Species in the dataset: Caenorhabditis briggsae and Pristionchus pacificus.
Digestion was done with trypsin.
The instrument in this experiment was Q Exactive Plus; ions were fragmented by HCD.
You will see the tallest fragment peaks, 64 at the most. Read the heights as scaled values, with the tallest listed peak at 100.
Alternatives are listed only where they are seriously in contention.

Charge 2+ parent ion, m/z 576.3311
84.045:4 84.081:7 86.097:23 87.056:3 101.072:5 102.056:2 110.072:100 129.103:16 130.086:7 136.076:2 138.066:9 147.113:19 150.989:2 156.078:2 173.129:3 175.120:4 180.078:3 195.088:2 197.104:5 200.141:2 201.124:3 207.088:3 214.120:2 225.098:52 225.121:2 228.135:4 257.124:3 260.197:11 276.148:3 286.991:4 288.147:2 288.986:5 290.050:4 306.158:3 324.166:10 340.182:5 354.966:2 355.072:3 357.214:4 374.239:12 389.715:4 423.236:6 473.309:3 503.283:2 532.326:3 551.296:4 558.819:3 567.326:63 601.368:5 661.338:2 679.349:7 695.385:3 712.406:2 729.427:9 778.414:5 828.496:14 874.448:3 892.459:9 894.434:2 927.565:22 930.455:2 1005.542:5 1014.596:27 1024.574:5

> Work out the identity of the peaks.
immonium Q-NH3 (84.045), immonium K-NH3 (84.081), immonium L/I (86.097), immonium N (87.056), immonium Q (101.072), immonium H (110.072), y(1)-H2O (129.103), y(1)-NH3 (130.086), y(1) (147.113), a(2) (197.104), VQ-CO internal (200.141), b(2)-H2O (207.088), VN internal (214.120), b(2) (225.098), VQ internal (228.135), QQ internal (257.124), y(2) (260.197), b(5)²⁺ (276.148), b(3)-H2O (306.158), b(3) (324.166), b(6)²⁺ (340.182), y(3)-NH3 (357.214), y(3) (374.239), b(7)²⁺ (389.715), b(4) (423.236), y(4) (473.309), b(9)²⁺ (503.283), b(5) (551.296), precursor-H2O²⁺ (567.326), y(5) (601.368), b(6)-H2O (661.338), b(6) (679.349), y(6)-NH3 (712.406), y(6) (729.427), b(7) (778.414), y(7) (828.496), b(8)-H2O (874.448), b(8) (892.459), y(8) (927.565), b(9) (1005.542), y(9) (1014.596)

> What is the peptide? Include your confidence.
HSVVQQVNLK
P(correct): 0.99

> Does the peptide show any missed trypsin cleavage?
It has none.

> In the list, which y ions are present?
y1, y2, y3, y4, y5, y6, y7, y8 and y9.

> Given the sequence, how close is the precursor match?
The m/z should be 576.3302 in theory, so the error is +1.6 ppm.